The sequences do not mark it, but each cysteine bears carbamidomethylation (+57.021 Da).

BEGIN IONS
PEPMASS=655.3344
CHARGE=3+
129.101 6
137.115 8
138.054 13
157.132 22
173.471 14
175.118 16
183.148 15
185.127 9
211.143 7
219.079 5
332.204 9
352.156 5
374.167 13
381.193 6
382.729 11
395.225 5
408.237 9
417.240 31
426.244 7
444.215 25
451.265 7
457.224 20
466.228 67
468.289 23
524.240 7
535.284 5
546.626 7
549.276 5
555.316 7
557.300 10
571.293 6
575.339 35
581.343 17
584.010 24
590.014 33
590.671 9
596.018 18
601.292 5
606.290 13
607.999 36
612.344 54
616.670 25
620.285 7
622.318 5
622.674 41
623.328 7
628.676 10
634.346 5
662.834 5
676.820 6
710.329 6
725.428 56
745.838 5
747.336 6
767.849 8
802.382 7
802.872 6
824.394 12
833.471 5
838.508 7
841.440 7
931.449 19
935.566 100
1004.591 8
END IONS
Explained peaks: a(2)+ 157.132; y(1)+ 175.118; internal LP-CO 183.148; b(2)+ 185.127; internal LP 211.143; b(6)-H3PO4++ 332.204; b(6)++ 381.193; b(7)-H3PO4++ 382.729; y(4)-NH3+ 451.265; b(8)-H3PO4++ 466.228; y(4)+ 468.289; y(5)+ 555.316; b(10)-H3PO4++ 571.293; y(6)+ 612.344; b(10)++ 620.285; parent-H3PO4+++ 622.674; b(11)++ 676.820; y(7)+ 725.428; y(8)+ 838.508; y(15)-H3PO4++ 841.440; b(8)-H3PO4+ 931.449; y(9)+ 935.566; y(10)-H3PO4+ 1004.591
Match: ALPRRS[+79.9663]TS[+79.9663]PIIGSPPVR
How sure: 90%
Lower-ranked matches: ALPRRST[+79.9663]S[+79.9663]PIIGSPPVR (5%)
The site of the modification is ambiguous.
Formula: C79H140N26O28P2; Calculated mass: 1962.9806 Da; Share of listed intensity explained: 50%; From protein: Protein PAT1 homolog 1 (PATL1, Q86TB9); Residues: 172-188; Protein's organism: Homo sapiens; Precursor neutral mass: 1962.981 Da

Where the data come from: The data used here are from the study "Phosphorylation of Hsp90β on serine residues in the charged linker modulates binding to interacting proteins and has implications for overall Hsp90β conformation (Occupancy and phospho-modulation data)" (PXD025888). The sample was prepared from Homo sapiens. Hsp90β immunopurified, SDS-PAGE, trypsin/LysC digestion, SILAC heavy reference mixed 1:1; or miST digestion with TiO2 phosphopeptide enrichment. Orbitrap Fusion, nanoLC C18, PRM or DDA. Instrument: Orbitrap Fusion.